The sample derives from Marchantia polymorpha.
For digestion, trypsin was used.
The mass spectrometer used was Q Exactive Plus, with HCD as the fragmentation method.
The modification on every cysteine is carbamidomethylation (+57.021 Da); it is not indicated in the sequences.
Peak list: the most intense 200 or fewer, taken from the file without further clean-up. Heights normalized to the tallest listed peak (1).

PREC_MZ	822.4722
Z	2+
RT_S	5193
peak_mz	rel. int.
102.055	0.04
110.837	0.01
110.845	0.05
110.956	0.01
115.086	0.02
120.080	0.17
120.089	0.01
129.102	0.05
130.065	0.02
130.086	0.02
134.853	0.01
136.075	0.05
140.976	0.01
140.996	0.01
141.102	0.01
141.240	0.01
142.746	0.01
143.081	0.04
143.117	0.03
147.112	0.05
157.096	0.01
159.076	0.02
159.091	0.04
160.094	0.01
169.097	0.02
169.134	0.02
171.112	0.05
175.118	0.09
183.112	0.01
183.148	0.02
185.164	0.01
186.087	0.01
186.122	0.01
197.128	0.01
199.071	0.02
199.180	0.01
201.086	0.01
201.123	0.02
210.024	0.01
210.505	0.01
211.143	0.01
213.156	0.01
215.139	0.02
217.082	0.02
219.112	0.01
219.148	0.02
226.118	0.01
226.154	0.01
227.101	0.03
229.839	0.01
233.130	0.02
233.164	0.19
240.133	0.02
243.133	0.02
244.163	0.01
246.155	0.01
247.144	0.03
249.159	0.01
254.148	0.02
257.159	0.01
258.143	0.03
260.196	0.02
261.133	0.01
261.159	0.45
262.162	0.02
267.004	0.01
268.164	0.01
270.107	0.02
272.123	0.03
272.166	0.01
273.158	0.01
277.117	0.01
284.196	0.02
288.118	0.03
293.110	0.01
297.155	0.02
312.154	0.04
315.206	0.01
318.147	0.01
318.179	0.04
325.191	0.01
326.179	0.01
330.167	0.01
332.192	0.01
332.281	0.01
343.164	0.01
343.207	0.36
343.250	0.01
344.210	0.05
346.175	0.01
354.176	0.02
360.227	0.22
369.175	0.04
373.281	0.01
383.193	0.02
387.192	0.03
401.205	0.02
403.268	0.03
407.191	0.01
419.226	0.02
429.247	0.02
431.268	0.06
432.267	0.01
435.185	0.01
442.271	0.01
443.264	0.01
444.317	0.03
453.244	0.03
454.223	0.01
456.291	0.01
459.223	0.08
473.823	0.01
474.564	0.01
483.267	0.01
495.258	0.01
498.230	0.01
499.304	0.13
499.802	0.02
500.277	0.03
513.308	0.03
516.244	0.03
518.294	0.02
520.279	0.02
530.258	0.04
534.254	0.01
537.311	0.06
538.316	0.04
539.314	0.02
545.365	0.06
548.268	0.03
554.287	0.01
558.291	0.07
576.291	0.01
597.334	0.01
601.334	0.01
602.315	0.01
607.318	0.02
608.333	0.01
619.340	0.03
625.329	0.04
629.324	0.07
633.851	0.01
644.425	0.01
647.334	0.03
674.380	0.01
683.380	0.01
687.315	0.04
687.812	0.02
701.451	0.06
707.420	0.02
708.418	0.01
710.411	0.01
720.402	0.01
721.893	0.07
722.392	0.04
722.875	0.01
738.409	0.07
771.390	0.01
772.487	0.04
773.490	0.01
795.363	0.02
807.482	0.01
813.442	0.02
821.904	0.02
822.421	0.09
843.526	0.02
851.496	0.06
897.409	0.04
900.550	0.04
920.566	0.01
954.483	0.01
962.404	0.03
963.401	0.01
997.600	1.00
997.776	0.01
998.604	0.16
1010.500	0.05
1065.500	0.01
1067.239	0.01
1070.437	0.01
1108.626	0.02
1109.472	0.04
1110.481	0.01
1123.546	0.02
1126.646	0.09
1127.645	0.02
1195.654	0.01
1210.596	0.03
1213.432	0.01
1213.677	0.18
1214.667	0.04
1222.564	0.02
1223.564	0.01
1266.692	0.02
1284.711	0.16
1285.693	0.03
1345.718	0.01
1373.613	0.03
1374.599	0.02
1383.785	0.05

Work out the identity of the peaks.
imm. E = 102.06; internal AA-CO = 115.09; imm. F = 120.08; y1-H2O = 129.10; y1-NH3 = 130.09; internal AA = 143.08; internal VA-CO = 143.12; y1 = 147.11; internal GV = 157.10; internal AS = 159.08; internal VA = 171.11; internal VT-H2O = 183.11; internal SE-H2O = 199.07; internal VT = 201.12; internal SE = 217.08; internal FV-CO = 219.15; internal PGA = 226.12; internal EP = 227.10; a2 = 233.16; internal VAS-H2O = 240.13; internal FV = 247.14; internal VAS = 258.14; y2 = 260.20; b2 = 261.16; b2 iso1 = 262.16; internal ASE-H2O = 270.11; internal ASE = 288.12; internal PGAA = 297.16; internal FVA = 318.18; internal PGAAG = 354.18; b3 = 360.23; y3 = 373.28; a4 = 403.27; b4 = 431.27; b4 iso1 = 432.27; y4 = 444.32; internal PGAAGV = 453.24; y11^2 = 499.30; y11^2 iso1 = 499.80; b5 = 518.29; y5 = 545.37; a6 = 619.34; b6-H2O = 629.32; y14-H2O^2 = 633.85; y6 = 644.43; b6 = 647.33; y15-H2O^2 = 683.38; y7 = 701.45; y8 = 772.49; y8 iso1 = 773.49; y9 = 843.53; y10 = 900.55; y11 = 997.60; y11 iso1 = 998.60; y12-H2O = 1108.63; y12 = 1126.65; y12 iso1 = 1127.65; y13-H2O = 1195.65; y13 = 1213.68; y14-H2O = 1266.69; y14 = 1284.71; y15 = 1383.79

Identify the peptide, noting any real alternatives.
{"LFVASEPGAAGVTALLK": "very strong, 99%"}

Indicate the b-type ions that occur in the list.
b2, b3, b4, b5 and b6.

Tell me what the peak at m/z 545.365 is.
m/z 545.365 represents y5, namely the last 5 residues (TALLK), charge 1+.

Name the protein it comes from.
Trafficking protein particle complex subunit (AXG93_684s1210, A0A176W8W5), residues 153 to 169.